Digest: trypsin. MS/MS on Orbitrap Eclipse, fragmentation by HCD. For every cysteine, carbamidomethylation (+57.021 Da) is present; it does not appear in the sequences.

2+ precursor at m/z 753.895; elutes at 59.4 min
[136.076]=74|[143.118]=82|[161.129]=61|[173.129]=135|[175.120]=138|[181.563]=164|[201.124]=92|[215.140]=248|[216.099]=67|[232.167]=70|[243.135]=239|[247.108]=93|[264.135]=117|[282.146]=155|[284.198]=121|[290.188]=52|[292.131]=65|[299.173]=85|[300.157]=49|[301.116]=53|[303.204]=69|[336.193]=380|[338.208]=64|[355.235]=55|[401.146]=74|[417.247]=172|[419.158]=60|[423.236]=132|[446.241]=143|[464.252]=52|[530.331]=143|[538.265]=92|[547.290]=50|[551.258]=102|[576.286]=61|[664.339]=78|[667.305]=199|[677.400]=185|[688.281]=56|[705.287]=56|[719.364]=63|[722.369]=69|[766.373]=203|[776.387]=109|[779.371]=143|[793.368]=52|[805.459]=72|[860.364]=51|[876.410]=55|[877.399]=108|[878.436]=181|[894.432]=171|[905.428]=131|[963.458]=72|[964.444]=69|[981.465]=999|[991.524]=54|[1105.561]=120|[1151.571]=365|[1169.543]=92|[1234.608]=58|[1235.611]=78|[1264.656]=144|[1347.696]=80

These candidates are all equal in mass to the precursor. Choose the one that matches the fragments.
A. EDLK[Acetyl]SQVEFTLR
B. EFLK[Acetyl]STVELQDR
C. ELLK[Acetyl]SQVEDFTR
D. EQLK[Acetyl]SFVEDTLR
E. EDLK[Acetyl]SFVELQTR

Candidate C, ELLK[Acetyl]SQVEDFTR.

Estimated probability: 99%
Matched peaks: 143.118 immonium K(ac), 175.120 y1, 215.140 a2, 216.099 int SQ, 243.135 b2, 284.198 int LK[Acetyl], 338.208 b3-H2O, 423.236 y3, 538.265 y4, 576.286 y9^2+, 667.305 y5, 766.373 y6, 877.399 y7-NH3, 894.432 y7, 963.458 y8-H2O, 964.444 y8-NH3, 981.465 y8, 1151.571 y9, 1264.656 y10